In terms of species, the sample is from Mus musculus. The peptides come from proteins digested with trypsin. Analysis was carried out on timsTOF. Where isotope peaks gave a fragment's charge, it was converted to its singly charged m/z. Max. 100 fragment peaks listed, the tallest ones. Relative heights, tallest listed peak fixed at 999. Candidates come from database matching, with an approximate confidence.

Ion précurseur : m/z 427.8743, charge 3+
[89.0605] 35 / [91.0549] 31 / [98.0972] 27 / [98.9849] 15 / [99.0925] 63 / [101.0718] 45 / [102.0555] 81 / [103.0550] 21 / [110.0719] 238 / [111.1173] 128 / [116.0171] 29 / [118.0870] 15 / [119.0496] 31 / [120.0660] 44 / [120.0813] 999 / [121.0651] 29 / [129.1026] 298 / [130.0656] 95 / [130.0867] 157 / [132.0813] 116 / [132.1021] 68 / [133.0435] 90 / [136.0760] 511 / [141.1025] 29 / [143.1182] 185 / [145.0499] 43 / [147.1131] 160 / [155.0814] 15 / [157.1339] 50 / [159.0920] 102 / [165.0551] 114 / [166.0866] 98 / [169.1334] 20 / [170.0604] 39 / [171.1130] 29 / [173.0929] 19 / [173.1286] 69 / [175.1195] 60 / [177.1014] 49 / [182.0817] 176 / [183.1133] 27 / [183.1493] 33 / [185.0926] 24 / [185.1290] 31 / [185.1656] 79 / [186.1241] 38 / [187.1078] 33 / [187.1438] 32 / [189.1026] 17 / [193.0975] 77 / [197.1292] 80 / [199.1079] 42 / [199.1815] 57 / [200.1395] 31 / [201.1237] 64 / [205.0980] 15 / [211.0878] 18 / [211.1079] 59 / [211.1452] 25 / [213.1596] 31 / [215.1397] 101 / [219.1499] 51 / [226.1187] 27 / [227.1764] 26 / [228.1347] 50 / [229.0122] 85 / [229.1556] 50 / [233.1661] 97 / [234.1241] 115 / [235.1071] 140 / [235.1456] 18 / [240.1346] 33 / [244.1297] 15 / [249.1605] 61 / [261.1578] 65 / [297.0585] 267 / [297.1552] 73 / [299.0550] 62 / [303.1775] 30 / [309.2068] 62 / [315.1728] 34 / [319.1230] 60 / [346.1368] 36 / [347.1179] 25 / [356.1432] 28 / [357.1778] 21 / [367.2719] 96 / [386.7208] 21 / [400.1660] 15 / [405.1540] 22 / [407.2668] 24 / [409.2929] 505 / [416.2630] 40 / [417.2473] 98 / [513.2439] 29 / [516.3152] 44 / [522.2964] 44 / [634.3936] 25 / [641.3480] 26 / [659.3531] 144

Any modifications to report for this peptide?
Yes. Modification(s): carbamidomethylation on C1.

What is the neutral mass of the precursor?
That works out to 1280.601 Da: (m/z − 1.00728) × 3.

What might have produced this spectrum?
C[Carbamidomethyl]WYIHDFLK
ID confidence: 99%

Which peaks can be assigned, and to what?
ion	m/z
Imm-H	110.0719
Imm-F	120.0813
y1-H2O	129.1026
y1-NH3	130.0867
a1	133.0435
Imm-Y	136.0760
y1	147.1131
Imm-W	159.0920
a2	319.1230
b2	347.1179
y6(2+)	386.7208
internal HDF	400.1660
y3	407.2668
internal IHDF	513.2439
y4	522.2964
y5-H2O	641.3480
y5	659.3531

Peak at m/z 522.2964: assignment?
At m/z 522.2964 the ion is y4, which denotes the last 4 residues (DFLK), charge 1+.

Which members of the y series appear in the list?
y1, y3, y4, y5 and y6.

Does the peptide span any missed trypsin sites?
No site was missed.